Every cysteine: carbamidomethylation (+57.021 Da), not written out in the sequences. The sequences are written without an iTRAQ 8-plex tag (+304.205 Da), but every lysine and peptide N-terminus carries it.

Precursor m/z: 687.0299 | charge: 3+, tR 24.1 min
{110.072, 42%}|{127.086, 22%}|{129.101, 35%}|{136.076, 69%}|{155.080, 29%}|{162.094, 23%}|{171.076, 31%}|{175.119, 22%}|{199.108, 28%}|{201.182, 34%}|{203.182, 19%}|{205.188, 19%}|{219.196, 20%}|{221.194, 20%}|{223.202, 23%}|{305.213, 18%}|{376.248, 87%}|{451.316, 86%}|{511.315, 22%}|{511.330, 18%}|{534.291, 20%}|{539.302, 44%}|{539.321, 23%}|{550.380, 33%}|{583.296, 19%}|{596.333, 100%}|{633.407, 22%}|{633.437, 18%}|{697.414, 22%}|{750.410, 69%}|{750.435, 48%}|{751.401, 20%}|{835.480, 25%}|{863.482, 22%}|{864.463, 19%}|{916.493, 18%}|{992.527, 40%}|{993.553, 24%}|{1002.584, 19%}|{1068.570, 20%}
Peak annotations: -
Putative IDs: no reliable match
Precursor neutral mass: 2058.068 Da

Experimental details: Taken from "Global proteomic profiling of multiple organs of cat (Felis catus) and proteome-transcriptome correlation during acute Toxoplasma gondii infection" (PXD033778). Taxonomy: Felis catus. Peptides were produced with trypsin as the protease. Instrument: TripleTOF 5600.